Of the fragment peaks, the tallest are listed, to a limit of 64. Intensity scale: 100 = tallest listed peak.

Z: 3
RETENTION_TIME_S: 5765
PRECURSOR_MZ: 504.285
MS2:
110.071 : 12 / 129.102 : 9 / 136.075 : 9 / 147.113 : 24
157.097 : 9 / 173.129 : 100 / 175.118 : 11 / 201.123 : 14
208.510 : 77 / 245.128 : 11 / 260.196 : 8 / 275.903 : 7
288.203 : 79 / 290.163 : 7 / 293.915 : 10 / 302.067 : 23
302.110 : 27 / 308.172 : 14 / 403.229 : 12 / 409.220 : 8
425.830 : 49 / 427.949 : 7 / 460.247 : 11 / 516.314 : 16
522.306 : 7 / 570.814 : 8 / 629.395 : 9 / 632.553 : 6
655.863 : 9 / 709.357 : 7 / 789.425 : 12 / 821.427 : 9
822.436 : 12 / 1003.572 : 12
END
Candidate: SLGLHTLC(+57.02)LLDIR
Match confidence: 99%
Formula: C66H115N19O19S; Bond coverage: 9 of 12; Observed mass: 1509.833 Da
Explained peaks: {"y1": 175.118, "y2": 288.203, "y3": 403.229, "y4": 516.314, "y5": 629.395, "y6": 789.425, "y8": 1003.572, "y9++": 570.814, "y11++": 655.863, "b2": 201.123, "a2": 173.129, "internal GLH": 308.172, "internal GLHT": 409.220, "imm. H": 110.071}

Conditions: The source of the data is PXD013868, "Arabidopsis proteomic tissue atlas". Source organism: Arabidopsis thaliana. Conditions of this sample: strain: Columbia-0; genotype: wild type. Digested with trypsin. Fragmentation was carried out by HCD, with Q Exactive HF as the instrument.